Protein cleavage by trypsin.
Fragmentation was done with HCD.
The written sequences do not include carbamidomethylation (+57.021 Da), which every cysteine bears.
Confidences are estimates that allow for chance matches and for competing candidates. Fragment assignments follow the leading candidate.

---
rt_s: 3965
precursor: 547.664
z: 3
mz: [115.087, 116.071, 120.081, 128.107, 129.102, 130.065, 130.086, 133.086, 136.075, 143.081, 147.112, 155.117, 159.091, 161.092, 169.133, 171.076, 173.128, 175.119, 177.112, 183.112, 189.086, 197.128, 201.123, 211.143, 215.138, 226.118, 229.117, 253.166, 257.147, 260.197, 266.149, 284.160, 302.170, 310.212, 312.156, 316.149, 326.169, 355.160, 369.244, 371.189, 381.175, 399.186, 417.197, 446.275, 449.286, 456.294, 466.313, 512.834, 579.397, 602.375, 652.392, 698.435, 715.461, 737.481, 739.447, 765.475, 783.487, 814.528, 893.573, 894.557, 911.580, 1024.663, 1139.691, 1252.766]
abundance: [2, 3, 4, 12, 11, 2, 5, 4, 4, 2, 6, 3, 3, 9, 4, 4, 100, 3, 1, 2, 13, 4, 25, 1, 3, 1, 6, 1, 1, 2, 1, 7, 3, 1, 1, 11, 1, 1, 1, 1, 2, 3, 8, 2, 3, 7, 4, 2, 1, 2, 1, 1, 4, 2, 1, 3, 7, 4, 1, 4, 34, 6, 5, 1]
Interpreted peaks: 147.11 y1, 260.20 y2, 446.28 y3, 602.38 y4, 715.46 y5, 814.53 y6, 911.58 y7, 456.29 y7²⁺, 1024.66 y8, 512.83 y8²⁺, 1139.69 y9, 1252.77 y10, 201.12 b2, 302.17 b3, 129.10 y1-H2O, 130.09 y1-NH3, 698.44 y5-NH3, 894.56 y7-NH3, 183.11 b2-H2O, 284.16 b3-H2O, 371.19 b4-H2O, 173.13 a2, 161.09 TS-CO internal, 169.13 PV-CO internal, 171.08 TS-H2O internal, 189.09 TS internal, 197.13 PV internal, 211.14 LP internal, 229.12 LD internal, 310.21 LPV internal, 316.15 SLD internal, 326.17 DLP internal, 417.20 TSLD internal, 466.31 PVLR internal, 652.39 PVLRW internal, 765.48 PVLRWL internal, 159.09 immonium W
Sequence: TVTSLDLPVLRWLK
Estimated probability: 99%
Theoretical neutral mass: 1639.9661 Da | Intensity explained: 81% | Bonds covered: 12 of 13 | Residues the ladder does not order: T1-V2